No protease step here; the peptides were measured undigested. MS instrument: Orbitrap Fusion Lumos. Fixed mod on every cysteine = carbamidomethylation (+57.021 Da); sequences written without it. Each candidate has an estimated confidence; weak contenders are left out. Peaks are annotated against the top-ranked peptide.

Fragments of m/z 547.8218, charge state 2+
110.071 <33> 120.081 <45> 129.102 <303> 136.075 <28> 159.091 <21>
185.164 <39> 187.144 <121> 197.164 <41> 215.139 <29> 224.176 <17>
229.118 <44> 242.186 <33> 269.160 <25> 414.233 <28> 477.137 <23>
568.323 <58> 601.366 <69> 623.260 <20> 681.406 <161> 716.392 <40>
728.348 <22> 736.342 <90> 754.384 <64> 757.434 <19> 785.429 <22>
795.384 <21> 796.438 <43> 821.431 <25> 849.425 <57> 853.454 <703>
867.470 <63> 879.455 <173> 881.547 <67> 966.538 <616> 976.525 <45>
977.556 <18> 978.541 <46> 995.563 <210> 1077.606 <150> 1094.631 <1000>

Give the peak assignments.
120.081 imm F, 224.176 b2-H2O, 242.186 b2, 414.233 b4, 568.323 y4, 681.406 y5, 796.438 y6, 853.454 y7, 966.538 y8, 977.556 b8, 1094.631 prec

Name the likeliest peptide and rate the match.
KLGDLFFRV
Match confidence: very strong

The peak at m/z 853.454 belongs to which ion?
The peak at m/z 853.454 comes from y7, that is, the last 7 residues (GDLFFRV), charge 1+.

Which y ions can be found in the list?
y4, y5, y6, y7 and y8.

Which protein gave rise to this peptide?
Ubiquitin carboxyl-terminal hydrolase 54 (USP54, Q70EL1, Homo sapiens), residues 272 to 280.

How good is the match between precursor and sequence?
From the calculated m/z, 547.8215, an error of +0.6 ppm follows.